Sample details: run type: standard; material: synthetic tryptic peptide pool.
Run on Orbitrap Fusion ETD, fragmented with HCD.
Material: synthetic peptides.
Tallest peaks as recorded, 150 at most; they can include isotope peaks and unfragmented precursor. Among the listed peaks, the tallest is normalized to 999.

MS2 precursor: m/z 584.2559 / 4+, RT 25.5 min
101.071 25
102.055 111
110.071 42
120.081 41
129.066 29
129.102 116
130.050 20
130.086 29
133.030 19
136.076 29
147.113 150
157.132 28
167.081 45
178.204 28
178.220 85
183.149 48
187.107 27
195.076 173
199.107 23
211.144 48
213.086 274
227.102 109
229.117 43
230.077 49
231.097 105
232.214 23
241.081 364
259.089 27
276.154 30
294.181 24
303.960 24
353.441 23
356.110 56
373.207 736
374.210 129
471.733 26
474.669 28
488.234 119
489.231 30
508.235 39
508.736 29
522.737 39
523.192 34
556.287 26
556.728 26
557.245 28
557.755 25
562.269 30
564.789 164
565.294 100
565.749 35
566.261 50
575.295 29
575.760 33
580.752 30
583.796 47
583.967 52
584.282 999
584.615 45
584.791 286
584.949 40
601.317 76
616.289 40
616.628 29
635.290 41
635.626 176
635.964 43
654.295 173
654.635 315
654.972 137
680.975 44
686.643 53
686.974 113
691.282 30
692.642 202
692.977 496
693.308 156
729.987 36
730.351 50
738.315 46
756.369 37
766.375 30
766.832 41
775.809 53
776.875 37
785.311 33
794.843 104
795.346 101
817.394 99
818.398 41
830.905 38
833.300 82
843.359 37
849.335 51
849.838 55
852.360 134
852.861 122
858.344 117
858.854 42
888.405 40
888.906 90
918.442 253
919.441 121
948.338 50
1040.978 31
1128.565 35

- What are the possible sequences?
  EEDGGADEHEHPLTSELDPEK - 99%

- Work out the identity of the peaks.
  y3+ at 373.207, y19+++ 13C at 692.977, b2-H2O+ at 241.081, y18+++ 13C at 654.635, int(DP) at 213.086, y8+ at 918.442, y19+++ at 692.642, y18+++ at 654.295, y10++ at 564.789, y19+++ 13C2 at 693.308, y1+ at 147.113, y18+++ 13C2 at 654.972, y3+ 13C at 374.210, y8+ 13C at 919.441, y4+ at 488.234, b16-H2O++ at 858.344, y1-H2O+ at 129.102, a1+ at 102.055, int(PE) at 227.102, a2+ at 231.097, y10++ 13C at 565.294, y7+ at 817.394, y5+ at 601.317, b3-H2O+ at 356.110, y6+ at 730.351, int(DGG) at 230.077, int(PL-CO) at 183.149, int(PL) at 211.144, int(LD) at 229.117, immonium H at 110.071, b16-H2O++ 13C at 858.854, y17+++ at 635.290, y7+ 13C at 818.398, y16+++ at 616.289, y15++ at 888.405, y14++ at 830.905, y10+ at 1128.565, y2+ at 276.154, y4+ 13C at 489.231, y13++ at 766.375, y1-NH3+ at 130.086, y16+++ 13C at 616.628, int(GA) at 129.066, y3++ at 187.107, b2+ at 259.089, y10-NH3++ at 556.287, int(GA-CO) at 101.071, int(PE-CO) at 199.107